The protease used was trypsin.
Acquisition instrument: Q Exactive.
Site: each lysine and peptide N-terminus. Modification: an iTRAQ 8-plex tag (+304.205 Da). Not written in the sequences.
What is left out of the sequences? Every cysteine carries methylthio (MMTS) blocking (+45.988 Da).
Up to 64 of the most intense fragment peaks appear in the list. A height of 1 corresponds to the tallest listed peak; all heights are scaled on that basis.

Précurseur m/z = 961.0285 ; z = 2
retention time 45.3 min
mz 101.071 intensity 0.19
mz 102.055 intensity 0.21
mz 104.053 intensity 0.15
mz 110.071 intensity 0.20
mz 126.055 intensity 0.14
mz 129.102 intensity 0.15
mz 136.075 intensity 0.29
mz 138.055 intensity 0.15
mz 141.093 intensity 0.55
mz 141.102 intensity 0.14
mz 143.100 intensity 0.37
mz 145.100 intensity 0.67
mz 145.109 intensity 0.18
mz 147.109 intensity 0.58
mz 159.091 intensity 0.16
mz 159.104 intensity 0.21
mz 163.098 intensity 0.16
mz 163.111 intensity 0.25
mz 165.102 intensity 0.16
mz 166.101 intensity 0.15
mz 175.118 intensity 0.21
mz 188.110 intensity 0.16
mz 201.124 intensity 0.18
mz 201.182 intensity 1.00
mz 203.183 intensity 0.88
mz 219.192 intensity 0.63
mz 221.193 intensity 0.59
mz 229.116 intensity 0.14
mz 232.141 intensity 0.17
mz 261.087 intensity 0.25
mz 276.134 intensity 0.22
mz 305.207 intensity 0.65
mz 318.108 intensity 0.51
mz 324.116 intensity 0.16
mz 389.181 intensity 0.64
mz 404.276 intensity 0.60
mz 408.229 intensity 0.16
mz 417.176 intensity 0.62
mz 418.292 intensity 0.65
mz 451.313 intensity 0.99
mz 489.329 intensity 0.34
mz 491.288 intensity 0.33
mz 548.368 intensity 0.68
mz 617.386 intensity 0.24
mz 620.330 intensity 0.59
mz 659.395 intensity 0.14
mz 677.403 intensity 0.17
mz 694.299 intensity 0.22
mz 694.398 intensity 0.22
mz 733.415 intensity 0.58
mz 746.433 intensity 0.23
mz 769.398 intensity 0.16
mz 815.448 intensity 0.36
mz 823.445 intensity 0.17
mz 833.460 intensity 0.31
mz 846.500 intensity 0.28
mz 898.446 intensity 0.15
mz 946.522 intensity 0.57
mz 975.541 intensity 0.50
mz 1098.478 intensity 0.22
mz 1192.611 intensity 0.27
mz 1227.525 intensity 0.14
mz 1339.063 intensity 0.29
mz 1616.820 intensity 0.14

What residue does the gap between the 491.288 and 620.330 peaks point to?
The gap equals 129.042 and corresponds to glutamate (E), which has a residue mass of 129.043.

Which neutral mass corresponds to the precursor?
Evaluating 2 × (m/z − 1.00728) gives 1920.042 Da.

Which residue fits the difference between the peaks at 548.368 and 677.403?
Difference 129.035, in line with glutamate (E) (residue mass 129.043).

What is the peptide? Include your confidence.
#1 WELIEPGDEPK: high, 99%

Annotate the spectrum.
[(102.055, "E immonium"), (159.091, "W immonium"), (451.313, "y1"), (491.288, "b1"), (548.368, "y2"), (620.330, "b2"), (659.395, "y3-18"), (677.403, "y3"), (733.415, "b3"), (846.500, "b4"), (946.522, "y6"), (975.541, "b5")]

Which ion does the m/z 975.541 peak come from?
The ion observed at m/z 975.541 is b5. It represents the first 5 residues (WELIE), charge 1+.

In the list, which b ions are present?
b1, b2, b3, b4 and b5.